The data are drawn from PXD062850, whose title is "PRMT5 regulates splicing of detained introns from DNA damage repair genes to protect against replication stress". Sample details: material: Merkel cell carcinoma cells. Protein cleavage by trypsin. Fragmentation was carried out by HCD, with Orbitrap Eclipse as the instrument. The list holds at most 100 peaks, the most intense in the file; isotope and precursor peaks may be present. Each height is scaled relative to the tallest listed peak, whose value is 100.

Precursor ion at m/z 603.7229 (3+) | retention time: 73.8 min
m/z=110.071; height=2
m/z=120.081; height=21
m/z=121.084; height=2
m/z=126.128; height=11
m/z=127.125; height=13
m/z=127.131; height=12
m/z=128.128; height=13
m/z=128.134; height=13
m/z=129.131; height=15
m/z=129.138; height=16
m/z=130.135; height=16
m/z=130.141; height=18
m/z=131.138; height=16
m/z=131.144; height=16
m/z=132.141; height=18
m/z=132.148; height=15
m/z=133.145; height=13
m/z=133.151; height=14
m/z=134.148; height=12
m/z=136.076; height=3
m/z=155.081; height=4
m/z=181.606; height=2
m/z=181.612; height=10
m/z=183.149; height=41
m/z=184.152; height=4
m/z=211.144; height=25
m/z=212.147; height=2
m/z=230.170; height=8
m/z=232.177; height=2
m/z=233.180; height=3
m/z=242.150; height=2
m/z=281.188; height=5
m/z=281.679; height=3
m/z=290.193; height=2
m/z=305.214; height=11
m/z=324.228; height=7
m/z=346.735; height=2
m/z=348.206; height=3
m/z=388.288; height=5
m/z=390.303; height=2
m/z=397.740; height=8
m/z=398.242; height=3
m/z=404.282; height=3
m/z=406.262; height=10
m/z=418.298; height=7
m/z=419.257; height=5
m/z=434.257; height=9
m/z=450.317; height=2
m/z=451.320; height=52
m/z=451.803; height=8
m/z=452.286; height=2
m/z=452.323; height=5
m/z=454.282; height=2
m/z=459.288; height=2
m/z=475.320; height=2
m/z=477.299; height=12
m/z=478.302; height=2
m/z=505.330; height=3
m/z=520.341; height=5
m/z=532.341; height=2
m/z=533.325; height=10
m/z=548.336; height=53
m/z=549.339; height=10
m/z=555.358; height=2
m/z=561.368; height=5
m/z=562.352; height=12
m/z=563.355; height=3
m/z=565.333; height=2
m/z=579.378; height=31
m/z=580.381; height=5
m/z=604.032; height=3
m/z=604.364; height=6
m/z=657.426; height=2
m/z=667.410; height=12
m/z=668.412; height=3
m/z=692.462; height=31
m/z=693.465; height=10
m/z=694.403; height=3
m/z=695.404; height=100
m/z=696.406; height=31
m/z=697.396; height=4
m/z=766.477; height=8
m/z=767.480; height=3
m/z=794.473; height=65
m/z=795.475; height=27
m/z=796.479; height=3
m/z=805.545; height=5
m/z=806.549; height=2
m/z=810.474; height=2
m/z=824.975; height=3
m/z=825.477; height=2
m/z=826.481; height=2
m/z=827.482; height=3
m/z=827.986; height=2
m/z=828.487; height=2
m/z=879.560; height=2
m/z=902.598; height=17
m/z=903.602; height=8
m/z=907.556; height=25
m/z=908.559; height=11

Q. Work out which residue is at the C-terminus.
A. Lysine, symbol K.

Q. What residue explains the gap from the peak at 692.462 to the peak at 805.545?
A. The residue matching the gap of 113.083 is leucine or isoleucine (L/I), residue mass 113.084.

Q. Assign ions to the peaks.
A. {"451.320": "y1", "579.378": "y2", "290.193": "y2²⁺", "692.462": "y3", "346.735": "y3²⁺", "805.545": "y4", "902.598": "y5", "451.803": "y5²⁺", "406.262": "b1", "477.299": "b2", "548.336": "b3", "695.404": "b4", "794.473": "b5", "907.556": "b6", "561.368": "y2-H2O", "562.352": "y2-NH3", "281.679": "y2-NH3²⁺", "459.288": "b2-H2O", "520.341": "a3", "667.410": "a4", "766.477": "a5", "879.560": "a6", "183.149": "LP-CO internal", "211.144": "LP internal", "242.150": "LQ internal", "324.228": "LPI internal", "452.286": "PILQ internal", "120.081": "F immonium", "305.214": "intact tag", "126.128": "reporter", "127.125": "reporter", "127.131": "reporter", "128.128": "reporter", "128.134": "reporter", "129.131": "reporter", "129.138": "reporter", "130.135": "reporter", "130.141": "reporter", "131.138": "reporter", "131.144": "reporter", "132.141": "reporter", "132.148": "reporter", "133.145": "reporter", "133.151": "reporter", "134.148": "reporter", "121.084": "F immonium isotope", "184.152": "LP-CO internal isotope", "212.147": "LP internal isotope", "452.323": "y1 isotope", "478.302": "b2 isotope", "549.339": "b3 isotope", "563.355": "y2-NH3 isotope", "580.381": "y2 isotope", "668.412": "a4 isotope", "693.465": "y3 isotope", "696.406": "b4 isotope", "767.480": "a5 isotope", "795.475": "b5 isotope", "796.479": "b5 2nd isotope", "806.549": "y4 isotope", "903.602": "y5 isotope", "908.559": "b6 isotope"}

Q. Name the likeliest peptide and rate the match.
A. [TMTpro]-TAAFVLPILQK[TMTpro] - 0.99